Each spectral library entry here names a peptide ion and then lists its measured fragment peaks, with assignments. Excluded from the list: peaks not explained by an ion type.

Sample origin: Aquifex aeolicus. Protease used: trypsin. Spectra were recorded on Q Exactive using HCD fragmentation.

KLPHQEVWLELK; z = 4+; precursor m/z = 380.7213
159.092 100 W immonium
242.185 11 b2+
260.197 55 y2+
358.690 15 b6-NH3++
367.203 40 b6++
371.229 52 y3-H2O+
389.239 23 y3+
416.736 15 b7++
502.323 29 y4+
591.289 14 int(PHQEV)
832.467 12 b7+
Conf.: secure

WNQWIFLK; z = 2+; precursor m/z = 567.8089
159.092 100 W immonium
233.165 10 int(IF-CO)
243.109 9 int(NQ)
260.195 18 y2+
261.159 8 int(IF)
284.102 29 b2-NH3+
301.129 9 b2+
407.265 45 y3+
412.162 10 b3-NH3+
429.188 11 b3+
520.350 18 y4+
542.271 7 int(NQWI)
706.428 23 y5+
817.459 11 y6-NH3+
834.492 17 y6+
931.499 11 y7-NH3+
948.527 31 y7+
Conf.: secure

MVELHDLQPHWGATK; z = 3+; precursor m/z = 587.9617
203.121 100 a2+
231.116 28 b2+
359.193 30 y4-NH3+
360.159 20 b3+
562.296 29 y5+
645.321 38 y11++
766.385 19 y13++
796.411 63 y7+
1152.580 14 y10+
Conf.: secure

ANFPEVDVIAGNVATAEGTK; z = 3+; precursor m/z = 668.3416
158.092 7 a2+
169.061 17 b2-NH3+
172.072 8 int(GN)
186.087 73 b2+
199.108 6 int(PE-CO)
227.102 20 int(PE)
243.109 12 int(AGN)
305.183 16 y3+
326.171 17 int(PEV)
333.156 14 b3+
434.225 14 y4+
441.198 38 int(PEVD)
505.262 17 y5+
540.267 20 int(PEVDV)
606.309 40 y6+
653.351 11 int(PEVDVI)
659.333 12 y7-H2O+
677.346 100 y7+
773.344 13 b7+
776.415 16 y8+
855.389 12 b8-NH3+
872.416 26 b8+
890.458 14 y9+
930.454 10 y10-NH3+
947.479 43 y10+
985.498 7 b9+
1001.496 12 y11-NH3+
1018.516 44 y11+
1131.603 12 y12+
Conf.: secure

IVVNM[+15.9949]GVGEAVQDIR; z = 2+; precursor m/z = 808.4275
175.120 18 y1+
185.165 36 a2+
213.160 51 b2+
228.134 12 int(VQ)
288.203 43 y2+
418.175 11 int(VNM[+15.9949]G)
531.287 19 y4+
630.355 15 y5+
652.819 12 y12++
701.392 23 y6+
830.436 12 y7+
887.456 100 y8+
986.525 19 y9+
1043.548 61 y10+
1190.590 14 y11+
1240.629 16 y12-CH4SO+
1304.622 24 y12+
1403.704 13 y13+
Conf.: secure

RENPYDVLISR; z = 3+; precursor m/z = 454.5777
175.119 18 y1+
249.126 9 b4++
375.234 37 y3+
376.150 10 int(PYD)
400.194 100 b3+
488.319 36 y4+
587.386 20 y5+
702.413 48 y6+
775.331 45 b6+
874.405 11 b7+
Conf.: secure